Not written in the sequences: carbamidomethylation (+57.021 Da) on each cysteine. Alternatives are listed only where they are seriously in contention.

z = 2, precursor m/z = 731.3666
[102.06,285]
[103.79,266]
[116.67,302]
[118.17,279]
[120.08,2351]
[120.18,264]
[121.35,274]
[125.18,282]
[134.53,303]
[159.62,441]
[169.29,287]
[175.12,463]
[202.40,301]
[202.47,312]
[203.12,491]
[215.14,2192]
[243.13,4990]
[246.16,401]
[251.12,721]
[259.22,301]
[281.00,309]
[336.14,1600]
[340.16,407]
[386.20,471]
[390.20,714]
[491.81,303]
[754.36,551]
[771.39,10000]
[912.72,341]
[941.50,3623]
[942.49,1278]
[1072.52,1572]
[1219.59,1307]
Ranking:
1. LEFMGLPNQWAR - 99%
Formula: C67H100N18O17S; Theoretical neutral mass: 1460.7235 Da; Precursor mass error: -3.3 ppm; Backbone bonds with an ion: 6 of 11; Protein: Neurexin-3 (NRXN3, Q9Y4C0); Organism: Homo sapiens; Cleavage: one end was not made by the enzyme; Residues the ladder does not order: L1-E2, G5-L6, P7-W10
Matched peaks:
102.06,Imm-E
120.08,Imm-F
175.12,y(1)
215.14,a(2)
243.13,b(2)
246.16,y(2)
336.14,internal FMG
340.16,internal PNQ
386.20,y(6)^2+
390.20,b(3)
754.36,y(6)-17
771.39,y(6)
941.50,y(8)
1072.52,y(9)
1219.59,y(10)

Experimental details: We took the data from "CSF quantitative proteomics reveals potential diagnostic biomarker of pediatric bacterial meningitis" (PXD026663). Sample origin: Homo sapiens. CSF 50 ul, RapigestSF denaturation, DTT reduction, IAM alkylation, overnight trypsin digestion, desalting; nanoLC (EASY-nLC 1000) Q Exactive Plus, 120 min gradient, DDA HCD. Digestion of the proteins employed trypsin. These are deconvoluted peaks, so an ion of higher charge, the precursor included, can appear at its 1+ m/z.